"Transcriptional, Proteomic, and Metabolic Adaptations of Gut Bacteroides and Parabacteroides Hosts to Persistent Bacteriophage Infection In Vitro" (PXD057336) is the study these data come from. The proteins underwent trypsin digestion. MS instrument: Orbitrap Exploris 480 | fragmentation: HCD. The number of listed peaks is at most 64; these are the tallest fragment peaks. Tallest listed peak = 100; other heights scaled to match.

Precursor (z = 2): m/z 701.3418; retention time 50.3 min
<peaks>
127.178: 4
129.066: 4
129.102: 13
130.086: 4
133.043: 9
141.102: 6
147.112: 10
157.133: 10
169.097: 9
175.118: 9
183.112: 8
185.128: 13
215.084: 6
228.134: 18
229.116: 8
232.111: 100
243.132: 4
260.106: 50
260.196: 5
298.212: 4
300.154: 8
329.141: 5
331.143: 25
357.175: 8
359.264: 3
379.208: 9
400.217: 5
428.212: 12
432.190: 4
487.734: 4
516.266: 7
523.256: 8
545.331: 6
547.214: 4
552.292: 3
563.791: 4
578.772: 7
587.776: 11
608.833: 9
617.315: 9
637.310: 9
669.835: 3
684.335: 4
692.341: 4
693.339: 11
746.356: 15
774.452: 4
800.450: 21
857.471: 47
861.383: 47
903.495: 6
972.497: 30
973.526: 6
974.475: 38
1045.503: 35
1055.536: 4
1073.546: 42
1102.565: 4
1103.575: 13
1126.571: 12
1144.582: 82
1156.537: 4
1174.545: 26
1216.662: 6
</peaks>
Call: GAVEAIDETHGFR
Match probability: 0.99
Modified residues: none | Calculated mass: 1400.6684 Da | Precursor mass error: +0.4 ppm | Intensity explained: 32% | Bonds covered: 10 of 12 | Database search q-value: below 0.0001 | Neutral mass: 1400.669 Da | Order not fixed by the main ion series: G1-A2, G11-F12
Peak identities: 175.118 y1; 379.208 y3; 516.266 y4; 617.315 y5; 746.356 y6; 861.383 y7; 974.475 y8; 487.734 y8^2; 1045.503 y9; 523.256 y9^2; 1174.545 y10; 587.776 y10^2; 637.310 y11^2; 129.066 b2; 228.134 b3; 357.175 b4; 428.212 b5; 1156.537 y10-18; 578.772 y10-18^2; 400.217 a5; 692.341 p-18^2; 300.154 internal-AVE